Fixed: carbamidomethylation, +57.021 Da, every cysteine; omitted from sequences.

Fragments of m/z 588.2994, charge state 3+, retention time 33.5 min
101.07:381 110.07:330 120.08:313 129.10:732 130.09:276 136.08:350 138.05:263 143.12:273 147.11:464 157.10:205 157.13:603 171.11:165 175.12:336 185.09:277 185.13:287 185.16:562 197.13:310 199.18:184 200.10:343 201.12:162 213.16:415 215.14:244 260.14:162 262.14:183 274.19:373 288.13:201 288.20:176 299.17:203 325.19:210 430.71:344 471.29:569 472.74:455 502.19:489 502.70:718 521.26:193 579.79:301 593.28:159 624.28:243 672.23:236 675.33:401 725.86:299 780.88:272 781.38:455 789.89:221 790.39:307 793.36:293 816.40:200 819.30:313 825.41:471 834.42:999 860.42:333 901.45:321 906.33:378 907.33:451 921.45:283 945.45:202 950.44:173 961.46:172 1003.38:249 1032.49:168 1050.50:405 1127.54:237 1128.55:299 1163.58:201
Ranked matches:
  LAQTWIEKAETETDK, confident, 99%
Modifications: none | Chemical formula: C77H123N19O28 | Calculated mass: 1761.8785 Da | Error: -1.2 ppm | Cleavages seen: 11 of 14 | Residues the ladder does not order: A9-E10, T11-T13
Fragment ions: 101.07: imm(Q), 129.10: y1-H2O, 130.09: y1-NH3, 147.11: y1, 157.13: a2, 185.13: b2, 262.14: y2, 288.13: y5-H2O 2+, 593.28: y5, 675.33: y11 2+, 725.86: y12 2+, 780.88: y13-H2O 2+, 781.38: y13-NH3 2+, 789.89: y13 2+, 790.39: y13 2+ 13C, 793.36: y7, 816.40: y14-H2O 2+, 825.41: y14 2+, 921.45: y8, 1032.49: y9-H2O, 1050.50: y9, 1163.58: y10

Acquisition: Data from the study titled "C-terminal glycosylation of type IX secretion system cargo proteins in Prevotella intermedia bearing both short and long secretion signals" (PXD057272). The biological material was derived from Prevotella intermedia ATCC 25611 = DSM 20706. The study characterises C-terminal glycosylation and signal cleavage of type IX secretion system cargo proteins in Prevotella intermedia, which carry short or long C-terminal signal domains. Membrane and outer membrane vesicle fractions were partially deglycosylated, separated by SDS-PAGE into gel segments and analysed by LC-MS/MS; culture fluid proteins below 10 kDa were analysed to locate cleavage sites. Sample details: strain: ATCC 25611; medium: brain-heart infusion and tryptic soy broth with hemin, vitamin K and cysteine; time: 24 h growth. For digestion, trypsin was used. MS instrument: Orbitrap Fusion Lumos.